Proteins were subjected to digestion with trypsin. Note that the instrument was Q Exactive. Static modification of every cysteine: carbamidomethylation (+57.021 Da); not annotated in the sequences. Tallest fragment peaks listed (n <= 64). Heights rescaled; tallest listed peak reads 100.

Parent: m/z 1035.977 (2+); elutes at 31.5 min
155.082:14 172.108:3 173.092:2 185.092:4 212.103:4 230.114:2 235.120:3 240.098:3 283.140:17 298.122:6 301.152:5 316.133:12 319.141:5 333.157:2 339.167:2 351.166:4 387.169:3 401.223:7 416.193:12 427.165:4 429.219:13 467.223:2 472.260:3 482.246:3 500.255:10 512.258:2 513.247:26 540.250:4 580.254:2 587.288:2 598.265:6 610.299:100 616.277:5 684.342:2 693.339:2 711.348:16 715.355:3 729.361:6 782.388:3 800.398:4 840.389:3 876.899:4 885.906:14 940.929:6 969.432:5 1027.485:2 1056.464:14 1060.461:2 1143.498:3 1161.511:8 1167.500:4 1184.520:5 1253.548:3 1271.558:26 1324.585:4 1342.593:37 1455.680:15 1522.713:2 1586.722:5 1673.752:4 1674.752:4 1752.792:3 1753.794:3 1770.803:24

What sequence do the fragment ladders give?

The neutral mass of the precursor (m/z 1035.977, 2+) is 2069.939 Da.

Here is the y series, read from the C-terminus and starting from water plus a proton (19.018):
y2 319.141: +300.123 = a gap that may be H + Y, or N + W (this step gives no order)
y3 416.193: +97.052 = P
y4 513.247: +97.054 = P
y5 610.299: +97.052 = P
y6 711.348: +101.049 = T
y7 840.389: +129.041 = E
y8 969.432: +129.043 = E
y9 1056.464: +87.032 = S
y10 1184.520: +128.056 = Q
y11 1271.558: +87.038 = S
y12 1342.593: +71.035 = A
y13 1455.680: +113.087 = L/I
y14 1586.722: +131.042 = M
y15 1673.752: +87.030 = S
y16 1770.803: +97.051 = P
From: last y ion; to: whole peptide (MH+); difference: 300.14 = an unresolved gap

b ions: N-terminus first, starting mass one proton (1.007):
b2 173.092: +172.085 = a gap that may be A + T (this step gives no order)
b3 301.152: +128.060 = Q
b(n) 616.277: +315.125 = a gap that may be E + W (this step gives no order)
b(n) 729.361: +113.084 = L/I
b(n) 800.398: +71.037 = A

Sequence with mass gaps: (172.085 Da)QPSMLASQSEETPPP(300.123 Da). Each L may be isoleucine.

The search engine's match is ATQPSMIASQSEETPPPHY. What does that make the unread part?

Gap 172.085 -> AT (172.085)
Gap 300.123 -> HY (300.122)
Its calculated mass is 2069.936 Da, and the precursor gives 2069.939.

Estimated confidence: 99%
Identified fragments:
155.082: b2-18
173.092: b2
185.092: internal PS
212.103: internal TQ-18
230.114: internal TQ
235.120: internal PH
283.140: b3-18
298.122: internal PSM-18
301.152: b3
316.133: internal PSM
319.141: y2
416.193: y3
429.219: internal PSMI
467.223: b5-18
500.255: internal PSMIA
513.247: y4
587.288: internal PSMIAS
598.265: b6-18
610.299: y5
616.277: b6
693.339: y6-18
711.348: y6
729.361: b7
782.388: b8-18
800.398: b8
840.389: y7
876.899: y16-18^2
885.906: y16^2
940.929: y17-18^2
969.432: y8
1056.464: y9
1167.500: y10-17
1184.520: y10
1253.548: y11-18
1271.558: y11
1324.585: y12-18
1342.593: y12
1455.680: y13
1586.722: y14
1673.752: y15
1674.752: y15+i
1770.803: y16